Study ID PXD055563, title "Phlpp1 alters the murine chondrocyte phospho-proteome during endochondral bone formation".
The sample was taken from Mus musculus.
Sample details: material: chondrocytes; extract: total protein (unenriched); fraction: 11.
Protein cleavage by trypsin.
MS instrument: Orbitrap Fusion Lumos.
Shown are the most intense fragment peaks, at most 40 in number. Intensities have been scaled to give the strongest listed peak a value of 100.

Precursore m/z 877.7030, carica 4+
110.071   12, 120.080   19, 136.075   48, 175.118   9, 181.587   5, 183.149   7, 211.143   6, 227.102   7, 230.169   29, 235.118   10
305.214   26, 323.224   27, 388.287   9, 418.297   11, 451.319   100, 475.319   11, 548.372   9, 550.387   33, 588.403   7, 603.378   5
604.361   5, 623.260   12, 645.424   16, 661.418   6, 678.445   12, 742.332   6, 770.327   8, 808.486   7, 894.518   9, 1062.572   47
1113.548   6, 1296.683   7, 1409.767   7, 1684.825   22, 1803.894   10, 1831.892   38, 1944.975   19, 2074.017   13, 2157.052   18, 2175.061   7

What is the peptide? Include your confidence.
LATDK(+304.21)NDPHLC(+57.02)DFIETYYLSEQVK(+304.21)
Match confidence: 99%

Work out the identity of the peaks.
Imm-H (110.071); Imm-F (120.080); Imm-Y (136.075); PH internal (235.118); tag ion (305.214); y1 (451.319); y2 (550.387); PHLC(+57.02)D internal (623.260); y3-NH3 (661.418); y3 (678.445); PHLC(+57.02)DF internal (770.327); y5 (894.518); b7 (1062.572); b9 (1296.683); b10 (1409.767); b12 (1684.825); a13 (1803.894); b13 (1831.892); b14 (1944.975); b15 (2074.017); b16-H2O (2157.052); b16 (2175.061)

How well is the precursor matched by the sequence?
The theoretical value, m/z 877.7045, yields a relative error of -1.7 ppm.